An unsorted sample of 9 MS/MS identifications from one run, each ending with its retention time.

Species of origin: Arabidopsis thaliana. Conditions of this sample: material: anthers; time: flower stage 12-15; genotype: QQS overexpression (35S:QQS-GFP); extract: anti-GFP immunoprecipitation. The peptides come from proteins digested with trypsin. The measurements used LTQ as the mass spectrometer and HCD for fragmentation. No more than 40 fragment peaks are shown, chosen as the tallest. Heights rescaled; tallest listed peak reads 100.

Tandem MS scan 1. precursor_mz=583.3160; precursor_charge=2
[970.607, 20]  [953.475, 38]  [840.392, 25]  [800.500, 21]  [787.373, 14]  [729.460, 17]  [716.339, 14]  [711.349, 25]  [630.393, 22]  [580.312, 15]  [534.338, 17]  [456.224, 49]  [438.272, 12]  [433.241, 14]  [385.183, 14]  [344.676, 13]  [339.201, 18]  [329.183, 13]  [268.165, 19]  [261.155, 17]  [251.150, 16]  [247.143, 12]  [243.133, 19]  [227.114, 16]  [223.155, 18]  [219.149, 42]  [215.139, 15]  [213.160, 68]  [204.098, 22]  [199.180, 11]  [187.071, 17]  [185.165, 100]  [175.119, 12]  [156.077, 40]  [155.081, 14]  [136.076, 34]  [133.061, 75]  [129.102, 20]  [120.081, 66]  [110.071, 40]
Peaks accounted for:
261.16,y2
433.24,y4
580.31,y5
711.35,y6
840.39,y7
953.48,y8
213.16,b2
129.10,y1-H2O
185.17,a2
120.08,imm F
Potential peptides:
* VLLEMFTANK | 0.99
Likely co-fragmented peptide: VPGLAVVIVGSR, charge 2, m/z 583.87; its peaks: y1 175.12, b5 438.27, y6 630.39, y7 729.46, y8 800.50, y10 970.61
RT (min): 45.0

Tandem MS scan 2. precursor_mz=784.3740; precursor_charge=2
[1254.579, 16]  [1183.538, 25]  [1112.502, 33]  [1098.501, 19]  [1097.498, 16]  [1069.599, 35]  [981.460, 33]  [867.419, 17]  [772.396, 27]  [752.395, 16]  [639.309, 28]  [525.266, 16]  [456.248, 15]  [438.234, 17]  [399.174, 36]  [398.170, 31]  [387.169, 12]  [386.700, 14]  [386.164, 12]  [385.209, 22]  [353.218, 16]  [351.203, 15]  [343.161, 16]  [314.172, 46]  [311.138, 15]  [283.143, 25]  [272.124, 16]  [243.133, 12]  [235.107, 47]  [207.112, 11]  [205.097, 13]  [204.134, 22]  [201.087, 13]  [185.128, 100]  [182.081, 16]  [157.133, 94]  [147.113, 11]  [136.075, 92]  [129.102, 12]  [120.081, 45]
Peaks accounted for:
147.11,y1
204.13,y2
351.20,y3
438.23,y4
525.27,y5
639.31,y6
752.40,y7
867.42,y8
981.46,y9
1112.50,y10
1183.54,y11
1254.58,y12
185.13,b2
314.17,b3
385.21,b4
456.25,b5
129.10,y1-H2O
157.13,a2
201.09,int EA
205.10,int FG
207.11,int SF-CO
235.11,int SF
243.13,int LE
272.12,int EAA
343.16,int NDI
120.08,imm F
Potential peptides:
* ALEAAMNDINSSFGK | 0.99
RT (min): 38.0

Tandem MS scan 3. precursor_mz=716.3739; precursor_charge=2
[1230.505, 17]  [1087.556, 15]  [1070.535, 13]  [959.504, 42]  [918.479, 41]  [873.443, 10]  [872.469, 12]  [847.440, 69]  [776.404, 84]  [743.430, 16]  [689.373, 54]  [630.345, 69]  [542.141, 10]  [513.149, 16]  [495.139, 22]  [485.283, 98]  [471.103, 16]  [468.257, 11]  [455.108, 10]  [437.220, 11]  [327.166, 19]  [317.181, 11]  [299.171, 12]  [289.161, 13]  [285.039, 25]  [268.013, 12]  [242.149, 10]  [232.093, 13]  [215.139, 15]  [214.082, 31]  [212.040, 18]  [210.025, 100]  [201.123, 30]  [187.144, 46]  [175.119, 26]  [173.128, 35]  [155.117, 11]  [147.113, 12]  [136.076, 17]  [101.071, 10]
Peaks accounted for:
147.11,y1
630.35,y6
743.43,y7
872.47,y8
959.50,y9
1087.56,y10
232.09,b3
1070.54,y10-NH3
214.08,b3-H2O
327.17,b4-H2O
101.07,imm Q
Potential peptides:
* GSSLQSEIPESAVK | 0.99
RT (min): 26.6

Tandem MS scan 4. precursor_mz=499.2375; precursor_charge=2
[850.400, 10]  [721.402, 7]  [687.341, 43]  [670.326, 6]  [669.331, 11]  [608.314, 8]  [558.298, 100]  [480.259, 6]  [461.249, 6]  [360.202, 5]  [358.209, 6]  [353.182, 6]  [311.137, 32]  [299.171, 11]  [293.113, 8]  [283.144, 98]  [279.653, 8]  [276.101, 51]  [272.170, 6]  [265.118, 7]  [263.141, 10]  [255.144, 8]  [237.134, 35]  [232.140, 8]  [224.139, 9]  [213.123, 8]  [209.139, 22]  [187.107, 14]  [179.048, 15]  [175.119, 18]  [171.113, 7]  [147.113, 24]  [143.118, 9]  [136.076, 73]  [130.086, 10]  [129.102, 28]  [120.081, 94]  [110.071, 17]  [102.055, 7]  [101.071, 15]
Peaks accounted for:
175.12,y1
232.14,y2
360.20,y3
461.25,y4
558.30,y5
279.65,y5^2
687.34,y6
850.40,y7
311.14,b2
669.33,y6-H2O
283.14,a2
265.12,int YE-CO
293.11,int YE
101.07,imm Q
102.06,imm E
120.08,imm F
136.08,imm Y
Potential peptides:
* FYEPTQGR | 0.90
RT (min): 13.6

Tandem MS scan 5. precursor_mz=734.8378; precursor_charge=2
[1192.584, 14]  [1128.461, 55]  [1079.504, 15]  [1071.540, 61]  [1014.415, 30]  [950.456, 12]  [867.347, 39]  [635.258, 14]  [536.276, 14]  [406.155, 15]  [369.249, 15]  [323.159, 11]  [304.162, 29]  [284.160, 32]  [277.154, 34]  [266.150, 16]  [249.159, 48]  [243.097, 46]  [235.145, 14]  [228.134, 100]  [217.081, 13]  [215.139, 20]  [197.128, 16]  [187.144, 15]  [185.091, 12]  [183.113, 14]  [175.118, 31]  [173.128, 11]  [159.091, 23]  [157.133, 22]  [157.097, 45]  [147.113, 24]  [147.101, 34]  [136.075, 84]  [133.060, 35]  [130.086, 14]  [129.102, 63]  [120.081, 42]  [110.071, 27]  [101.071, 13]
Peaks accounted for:
175.12,y1
304.16,y2
635.26,y5
867.35,y7
1014.42,y8
1128.46,y9
157.10,b2
228.13,b3
129.10,a2
120.08,imm F
Potential peptides:
* GVAINFMTSEDER | 0.99
RT (min): 36.5

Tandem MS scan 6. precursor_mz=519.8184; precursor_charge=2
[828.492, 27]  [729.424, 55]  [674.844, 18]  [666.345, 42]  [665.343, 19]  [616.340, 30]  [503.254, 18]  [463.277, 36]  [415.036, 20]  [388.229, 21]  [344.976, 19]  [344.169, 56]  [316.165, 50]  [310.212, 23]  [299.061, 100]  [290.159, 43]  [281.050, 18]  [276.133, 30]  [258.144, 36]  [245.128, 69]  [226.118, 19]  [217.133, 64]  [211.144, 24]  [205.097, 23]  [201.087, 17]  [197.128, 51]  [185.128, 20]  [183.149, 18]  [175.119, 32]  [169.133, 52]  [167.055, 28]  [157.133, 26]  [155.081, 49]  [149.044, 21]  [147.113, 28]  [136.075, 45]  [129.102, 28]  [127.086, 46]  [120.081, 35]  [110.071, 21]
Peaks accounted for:
175.12,y1
388.23,y4
503.25,y5
616.34,y6
729.42,y7
828.49,y8
463.28,y9^2
211.14,b2
310.21,b3
183.15,a2
Potential peptides:
* IPVLLDGGVR | 0.99
RT (min): 37.5

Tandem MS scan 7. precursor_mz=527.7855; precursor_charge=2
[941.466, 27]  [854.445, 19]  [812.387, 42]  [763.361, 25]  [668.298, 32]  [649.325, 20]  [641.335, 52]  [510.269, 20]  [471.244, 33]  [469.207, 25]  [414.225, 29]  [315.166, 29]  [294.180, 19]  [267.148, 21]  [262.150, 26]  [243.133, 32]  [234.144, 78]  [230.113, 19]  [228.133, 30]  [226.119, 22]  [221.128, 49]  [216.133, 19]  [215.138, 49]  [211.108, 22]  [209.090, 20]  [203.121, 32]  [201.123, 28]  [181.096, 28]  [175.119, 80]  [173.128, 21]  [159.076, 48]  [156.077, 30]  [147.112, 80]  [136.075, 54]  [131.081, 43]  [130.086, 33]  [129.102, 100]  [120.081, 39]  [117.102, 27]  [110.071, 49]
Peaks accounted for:
175.12,y1
262.15,y2
641.34,y5
854.45,y7
471.24,y8^2
201.12,b2
315.17,b3
173.13,a2
110.07,imm H
Potential peptides:
* ISNVIHESR | 0.99
RT (min): 9.2

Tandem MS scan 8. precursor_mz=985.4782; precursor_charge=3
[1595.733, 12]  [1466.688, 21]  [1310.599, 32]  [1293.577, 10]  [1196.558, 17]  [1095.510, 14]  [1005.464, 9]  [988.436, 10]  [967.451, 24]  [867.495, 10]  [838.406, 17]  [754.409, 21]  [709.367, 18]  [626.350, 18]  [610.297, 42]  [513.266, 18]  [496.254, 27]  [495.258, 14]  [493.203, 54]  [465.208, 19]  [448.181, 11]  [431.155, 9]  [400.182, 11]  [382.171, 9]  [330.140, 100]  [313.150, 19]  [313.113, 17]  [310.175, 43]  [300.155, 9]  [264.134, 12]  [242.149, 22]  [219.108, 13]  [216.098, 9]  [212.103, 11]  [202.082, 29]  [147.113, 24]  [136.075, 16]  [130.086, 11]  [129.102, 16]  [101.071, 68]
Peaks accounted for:
147.11,y1
310.18,y2
496.25,y3
610.30,y4
709.37,y5
838.41,y6
967.45,y7
1095.51,y8
1196.56,y9
1310.60,y10
1466.69,y12
1595.73,y13
202.08,b2
330.14,b3
493.20,b4
1005.46,b9
129.10,y1-H2O
130.09,y1-NH3
1293.58,y10-NH3
313.11,b3-NH3
988.44,b9-NH3
465.21,a4
212.10,int PN
216.10,int NT
242.15,int IQ
300.16,int IEG
313.15,int PNT
400.18,int PNTS
513.27,int PNTSL
626.35,int PNTSLI
101.07,imm Q
136.08,imm Y
Potential peptides:
* SNQYPNTSLIQIEGVNTQEEVNWYK | 0.99
RT (min): 50.5

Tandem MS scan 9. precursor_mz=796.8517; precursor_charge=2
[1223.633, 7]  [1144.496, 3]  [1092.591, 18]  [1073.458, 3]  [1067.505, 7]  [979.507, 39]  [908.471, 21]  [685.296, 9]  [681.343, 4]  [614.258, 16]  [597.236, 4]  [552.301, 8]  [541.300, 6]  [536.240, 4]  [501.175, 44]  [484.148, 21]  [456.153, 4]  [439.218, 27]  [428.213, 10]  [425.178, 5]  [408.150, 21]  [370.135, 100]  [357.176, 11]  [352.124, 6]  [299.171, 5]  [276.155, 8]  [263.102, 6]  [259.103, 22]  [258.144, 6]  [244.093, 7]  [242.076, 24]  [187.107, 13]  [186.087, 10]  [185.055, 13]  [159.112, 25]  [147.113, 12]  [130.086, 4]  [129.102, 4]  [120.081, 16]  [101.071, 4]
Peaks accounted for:
147.11,y1
276.16,y2
536.24,y4
1073.46,y8
1144.50,y9
187.11,b2
129.10,y1-H2O
130.09,y1-NH3
258.14,y2-H2O
159.11,a2
120.08,imm F
Potential peptides:
* SVFDATC[Carbamidomethyl]YLMEEK | 0.99
RT (min): 48.3